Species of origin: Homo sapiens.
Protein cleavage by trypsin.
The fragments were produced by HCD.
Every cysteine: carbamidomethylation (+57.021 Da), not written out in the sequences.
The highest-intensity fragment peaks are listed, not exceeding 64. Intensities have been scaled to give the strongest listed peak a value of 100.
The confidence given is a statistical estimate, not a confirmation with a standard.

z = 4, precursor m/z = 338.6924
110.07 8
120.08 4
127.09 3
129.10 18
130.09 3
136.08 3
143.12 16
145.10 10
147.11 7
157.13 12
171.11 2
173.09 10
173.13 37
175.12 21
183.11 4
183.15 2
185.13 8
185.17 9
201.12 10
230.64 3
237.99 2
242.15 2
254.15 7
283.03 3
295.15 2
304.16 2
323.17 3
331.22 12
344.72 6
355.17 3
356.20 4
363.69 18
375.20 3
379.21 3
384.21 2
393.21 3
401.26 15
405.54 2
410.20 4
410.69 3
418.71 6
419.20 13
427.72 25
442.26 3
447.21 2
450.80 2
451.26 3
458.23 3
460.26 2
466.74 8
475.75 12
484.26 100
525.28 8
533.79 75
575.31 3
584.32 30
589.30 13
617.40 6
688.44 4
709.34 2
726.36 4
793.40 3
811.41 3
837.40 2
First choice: IATVLQHEERR
Match probability: 0.99
Close rivals: nothing close
Elemental formula: C57H98N20O18
Precursor mass error: +2.7 ppm
Backbone bonds with an ion: 9 of 10
From protein: GATOR1 complex protein NPRL3 (NPRL3, Q12980)
Protein positions: 149-159
Observed mass: 1350.740 Da
Peak annotations:
484.26	y7^2
533.79	y8^2
173.13	int(TV-28)
584.32	y9^2
427.72	y6^2
175.12	y1
363.69	y5^2
589.30	y4
419.20	y6-17^2
475.75	y7-17^2
157.13	a2
331.22	y2
173.09	int(AT)
201.12	int(TV)
145.10	int(AT-28)
110.07	immonium H
185.13	b2
525.28	y8-17^2
418.71	y6-18^2
183.11	int(TV-18)
356.20	y8^3
726.36	y5
575.31	y9-18^2
355.17	y5-17^2
393.21	b10^3
230.64	y3^2
442.26	y3-18
451.26	prec^3
379.21	int(LQH)
323.17	y7^3
460.26	y3
709.34	y5-17
242.15	int(LQ)
295.15	y4^2
837.40	y6-17